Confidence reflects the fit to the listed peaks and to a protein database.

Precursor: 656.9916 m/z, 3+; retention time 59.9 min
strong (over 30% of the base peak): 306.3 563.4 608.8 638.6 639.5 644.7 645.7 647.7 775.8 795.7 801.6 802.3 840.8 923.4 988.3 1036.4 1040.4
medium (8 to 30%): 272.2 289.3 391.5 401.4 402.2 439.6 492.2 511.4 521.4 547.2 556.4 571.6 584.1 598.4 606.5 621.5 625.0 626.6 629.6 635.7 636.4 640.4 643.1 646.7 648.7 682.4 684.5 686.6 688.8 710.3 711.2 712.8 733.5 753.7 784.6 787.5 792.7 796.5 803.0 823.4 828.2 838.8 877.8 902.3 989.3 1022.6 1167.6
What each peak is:
* 840.8 = y7+
* 775.8 = b13-H2O++
* 606.5 = y5+
* 598.4 = y10++
* 784.6 = b13++
* 289.3 = y2+
* 753.7 = y6+
First choice: FQQQLEQLNSM[Oxidation]GFINR
Conf.: 90%
Could also be: nothing close
Modifications: oxidation on M11
Formula: C85H133N25O27S
Share of listed intensity explained: 11%
From protein: Ubiquilin-4 (UBQLN4, Q9NRR5)
Position in protein: 559-574
Organism: Homo sapiens
Residues the ladder does not order: F1-E6, Q7-N9, G12-F13, N15-R16

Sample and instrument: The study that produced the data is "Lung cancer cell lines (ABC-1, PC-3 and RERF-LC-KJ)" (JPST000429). Species of origin: Homo sapiens. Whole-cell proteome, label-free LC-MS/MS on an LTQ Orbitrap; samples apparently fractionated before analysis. Conditions of this sample: strain: PC-3; material: cells; health: lung adenocarcinoma. The digestion used trypsin. MS2 spectra: CID, acquired on LTQ Orbitrap. MS2 resolution: low (0.5 m/z tolerance).